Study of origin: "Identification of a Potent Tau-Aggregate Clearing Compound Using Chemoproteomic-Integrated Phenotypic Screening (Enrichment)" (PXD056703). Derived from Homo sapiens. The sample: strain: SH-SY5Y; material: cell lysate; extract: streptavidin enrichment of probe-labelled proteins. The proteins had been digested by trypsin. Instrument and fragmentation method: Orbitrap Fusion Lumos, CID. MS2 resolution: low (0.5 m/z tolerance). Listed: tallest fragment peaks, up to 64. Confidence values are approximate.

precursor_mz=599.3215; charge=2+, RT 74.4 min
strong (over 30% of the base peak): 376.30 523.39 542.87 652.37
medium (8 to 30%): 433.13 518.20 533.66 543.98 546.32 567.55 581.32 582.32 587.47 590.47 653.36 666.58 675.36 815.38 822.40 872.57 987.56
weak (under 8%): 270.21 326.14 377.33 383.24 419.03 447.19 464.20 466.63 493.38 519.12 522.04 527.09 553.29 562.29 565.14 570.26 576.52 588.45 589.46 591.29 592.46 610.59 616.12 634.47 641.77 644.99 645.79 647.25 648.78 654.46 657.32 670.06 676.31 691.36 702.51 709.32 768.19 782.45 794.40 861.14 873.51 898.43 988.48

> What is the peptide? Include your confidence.
LPDGYEFK[+229.1629] - 99%

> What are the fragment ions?
y1	376.30
y2	523.39
y3	652.37
y4	815.38
y5	872.57
y6	987.56
y7++	542.87
b3	326.14
b4	383.24
b5	546.32
b6	675.36
b7	822.40
y3-H2O	634.47
b6-H2O	657.32
a7	794.40
precursor-H2O++	590.47
y1 M+1	377.33
y3 M+1	653.36
b6 M+1	676.31
y5 M+1	873.51
y6 M+1	988.48

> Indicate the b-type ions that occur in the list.
b3, b4, b5, b6 and b7.

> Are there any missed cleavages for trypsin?
None.

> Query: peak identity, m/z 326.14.
The signal at m/z 326.14 is annotated b3: the first 3 residues (LPD), charge 1+.

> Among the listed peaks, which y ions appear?
y1, y2, y3, y4, y5, y6 and y7.